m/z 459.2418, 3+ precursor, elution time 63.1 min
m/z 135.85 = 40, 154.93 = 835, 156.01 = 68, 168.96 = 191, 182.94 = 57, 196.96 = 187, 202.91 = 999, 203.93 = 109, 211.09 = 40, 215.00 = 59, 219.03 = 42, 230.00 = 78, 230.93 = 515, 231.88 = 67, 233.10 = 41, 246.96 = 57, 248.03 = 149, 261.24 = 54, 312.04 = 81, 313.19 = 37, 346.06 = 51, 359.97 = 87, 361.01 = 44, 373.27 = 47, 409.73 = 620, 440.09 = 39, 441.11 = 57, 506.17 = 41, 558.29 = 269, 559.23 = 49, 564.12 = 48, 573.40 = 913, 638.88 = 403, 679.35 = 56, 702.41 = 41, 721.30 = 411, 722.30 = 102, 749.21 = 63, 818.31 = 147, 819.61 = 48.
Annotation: 202.91 a_2, 230.93 b_2, 346.06 b_3, 573.40 y_10^2+, 638.88 y_11^2+
Plausible peptides: {"VMDTLHQAGYLK": "90%"}
Modifications: none; Chemical formula: C61H98N16O18S; Monoisotopic mass: 1374.6966 Da; Observed mass: 1374.704 Da; Order not fixed by the main ion series: T4-K12

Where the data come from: Taxon: Escherichia coli. The proteins had been digested by trypsin. Fragmentation: CID; instrument: LTQ Orbitrap Elite. Fragment tolerance: 0.5 m/z.